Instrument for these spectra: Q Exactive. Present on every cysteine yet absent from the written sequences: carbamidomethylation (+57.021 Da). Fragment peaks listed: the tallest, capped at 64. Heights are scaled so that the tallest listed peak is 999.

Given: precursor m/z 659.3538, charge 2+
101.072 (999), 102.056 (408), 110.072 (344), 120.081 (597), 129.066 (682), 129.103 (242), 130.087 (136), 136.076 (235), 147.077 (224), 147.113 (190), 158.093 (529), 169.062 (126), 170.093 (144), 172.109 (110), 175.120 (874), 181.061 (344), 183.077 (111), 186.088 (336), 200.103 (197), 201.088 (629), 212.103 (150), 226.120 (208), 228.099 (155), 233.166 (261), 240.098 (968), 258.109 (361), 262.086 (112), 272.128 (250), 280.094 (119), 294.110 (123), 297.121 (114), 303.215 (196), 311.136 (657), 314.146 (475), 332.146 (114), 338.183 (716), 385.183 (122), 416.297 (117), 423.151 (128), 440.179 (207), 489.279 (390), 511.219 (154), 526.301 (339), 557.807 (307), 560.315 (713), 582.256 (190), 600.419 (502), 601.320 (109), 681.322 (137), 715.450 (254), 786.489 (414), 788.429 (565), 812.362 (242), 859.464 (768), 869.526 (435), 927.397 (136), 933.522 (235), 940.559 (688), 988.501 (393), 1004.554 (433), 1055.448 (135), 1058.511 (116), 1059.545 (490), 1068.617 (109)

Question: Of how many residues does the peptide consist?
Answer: A total of 12 residues.

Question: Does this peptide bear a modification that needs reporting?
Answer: Yes. On the peptide: oxidation on M5.

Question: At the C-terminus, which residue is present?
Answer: Arginine (R)

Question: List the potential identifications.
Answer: NAQAM(ox)ADALLKR [high, 99%]

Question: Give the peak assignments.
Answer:
175.120  y1 +R
303.215  y2 +K
416.297  y3 +L
600.419  y5 +AL
715.450  y6 +D
786.489  y7 +A
933.522  y8 +M(ox)
1004.554  y9 +A
186.088  b2 +NA
314.146  b3 +Q
385.183  b4 +A
869.526  y8-CH4SO
940.559  y9-CH4SO
1068.617  y10-CH4SO
557.807  y10-H2O 2+
169.062  b2-NH3
297.121  b3-NH3
158.093  a2
258.109  int. ADA
101.072  Q immonium

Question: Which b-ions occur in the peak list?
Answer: b2, b3 and b4.

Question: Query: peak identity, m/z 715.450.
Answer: m/z: 715.450 | Ion: y6 | Description: the last 6 residues (DALLKR), charge 1+